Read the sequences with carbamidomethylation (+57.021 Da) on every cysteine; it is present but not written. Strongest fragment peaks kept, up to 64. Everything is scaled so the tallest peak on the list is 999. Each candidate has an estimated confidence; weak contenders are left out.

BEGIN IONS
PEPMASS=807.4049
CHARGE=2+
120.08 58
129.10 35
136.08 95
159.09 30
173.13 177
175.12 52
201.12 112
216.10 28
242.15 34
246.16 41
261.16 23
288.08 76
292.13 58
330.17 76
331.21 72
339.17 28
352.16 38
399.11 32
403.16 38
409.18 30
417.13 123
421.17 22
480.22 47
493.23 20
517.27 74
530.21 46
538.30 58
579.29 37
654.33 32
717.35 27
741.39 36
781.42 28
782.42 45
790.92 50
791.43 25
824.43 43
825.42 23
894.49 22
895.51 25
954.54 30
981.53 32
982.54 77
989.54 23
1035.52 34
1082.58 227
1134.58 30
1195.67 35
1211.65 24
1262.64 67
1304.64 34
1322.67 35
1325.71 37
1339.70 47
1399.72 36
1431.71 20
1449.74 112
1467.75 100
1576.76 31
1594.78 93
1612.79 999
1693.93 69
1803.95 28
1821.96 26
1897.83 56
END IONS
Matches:
* [+27.9949]-SVHGAVIEVFEGDAR: 20%
* S[+27.9949]VHGAVIEVFEGDAR: 15%
Observed mass: 1612.795 Da
Explained peaks under the best match:
120.08 → imm F
175.12 → y1
246.16 → y2
352.16 → b3
409.18 → b4
480.22 → b5
579.29 → b6
1035.52 → y9
1134.58 → y10
1262.64 → y12

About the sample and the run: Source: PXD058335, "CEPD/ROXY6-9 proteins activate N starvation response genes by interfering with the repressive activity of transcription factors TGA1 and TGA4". Organism(s): Arabidopsis thaliana. Sample details: strain: Col-0; material: root; treatment: biotin 150 µM, 1 h; extract: streptavidin pull-down of biotinylated proteins. Digestion protease: trypsin. Recorded on Q Exactive HF. The peak lists were processed by MaxQuant, which moves fragments of known charge to their 1+ m/z.